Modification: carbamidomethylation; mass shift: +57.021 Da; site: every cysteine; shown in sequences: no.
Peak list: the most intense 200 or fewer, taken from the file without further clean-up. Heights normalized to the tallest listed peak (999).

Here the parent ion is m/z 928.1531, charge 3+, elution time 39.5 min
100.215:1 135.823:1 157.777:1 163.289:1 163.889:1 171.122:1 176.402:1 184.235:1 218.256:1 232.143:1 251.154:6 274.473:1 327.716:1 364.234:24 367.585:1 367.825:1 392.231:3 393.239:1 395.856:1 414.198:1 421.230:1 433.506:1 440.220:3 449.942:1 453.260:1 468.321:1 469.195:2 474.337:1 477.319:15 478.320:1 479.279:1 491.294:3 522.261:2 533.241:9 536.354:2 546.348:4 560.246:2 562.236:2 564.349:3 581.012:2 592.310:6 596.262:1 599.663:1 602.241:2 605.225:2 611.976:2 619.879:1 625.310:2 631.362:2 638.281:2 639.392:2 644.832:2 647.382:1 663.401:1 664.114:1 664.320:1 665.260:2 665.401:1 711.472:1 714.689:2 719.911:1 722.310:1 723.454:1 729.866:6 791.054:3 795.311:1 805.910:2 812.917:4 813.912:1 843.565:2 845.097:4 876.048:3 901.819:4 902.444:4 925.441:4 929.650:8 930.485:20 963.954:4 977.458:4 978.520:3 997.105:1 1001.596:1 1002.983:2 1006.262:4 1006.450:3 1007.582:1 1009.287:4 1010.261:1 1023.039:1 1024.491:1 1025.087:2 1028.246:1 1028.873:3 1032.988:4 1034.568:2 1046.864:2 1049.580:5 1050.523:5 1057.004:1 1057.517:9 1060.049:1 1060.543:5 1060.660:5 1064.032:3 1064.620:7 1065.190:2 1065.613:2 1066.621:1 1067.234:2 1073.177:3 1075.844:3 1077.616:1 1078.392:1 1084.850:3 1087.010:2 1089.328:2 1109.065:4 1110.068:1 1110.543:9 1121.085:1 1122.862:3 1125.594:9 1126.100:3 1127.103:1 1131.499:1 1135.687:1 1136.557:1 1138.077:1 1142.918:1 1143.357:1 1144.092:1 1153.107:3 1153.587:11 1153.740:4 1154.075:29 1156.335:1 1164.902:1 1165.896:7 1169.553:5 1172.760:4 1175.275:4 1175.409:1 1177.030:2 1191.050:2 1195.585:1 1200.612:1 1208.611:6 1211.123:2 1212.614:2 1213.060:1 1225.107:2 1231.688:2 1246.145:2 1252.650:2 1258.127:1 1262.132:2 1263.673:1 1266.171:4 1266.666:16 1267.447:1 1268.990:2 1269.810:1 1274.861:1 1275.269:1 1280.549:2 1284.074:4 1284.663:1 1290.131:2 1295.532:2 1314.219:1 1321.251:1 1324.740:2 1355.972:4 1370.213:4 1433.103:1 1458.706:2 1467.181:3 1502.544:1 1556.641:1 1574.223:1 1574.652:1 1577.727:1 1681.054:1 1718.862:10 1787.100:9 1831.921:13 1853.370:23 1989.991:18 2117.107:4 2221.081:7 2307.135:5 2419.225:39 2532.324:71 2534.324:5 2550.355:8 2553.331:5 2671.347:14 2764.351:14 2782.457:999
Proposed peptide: IHLISTQSAIPYALRVELEDWN(+0.98)GR (confidence 0.70); or anything else (confidence 0.30)
Observed mass: 2781.437 Da
Marked peaks:
y2 232.143
y4 533.241
y12++ 729.866
y14 1718.862
y15 1831.921
y17 1989.991
y20++ 1153.587
y21 2419.225
y22 2532.324
y22++ 1266.666
b2 251.154
b3 364.234
b4 477.319
b5 564.349
b6 665.401
b10 1064.620
b12 1324.740
b20++ 1125.594
y18-H2O++ 1050.523
y22-NH3++ 1258.127
b5-H2O 546.348
b6-H2O 647.382
b22-NH3 2534.324
a5 536.354
p 2782.457
b4 isotope 478.320
b20++ isotope 1126.100

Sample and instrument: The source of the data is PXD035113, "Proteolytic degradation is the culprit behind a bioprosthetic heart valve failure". The biological material was derived from Homo sapiens. Peptides were generated by digestion with trypsin. Data were collected on maXis.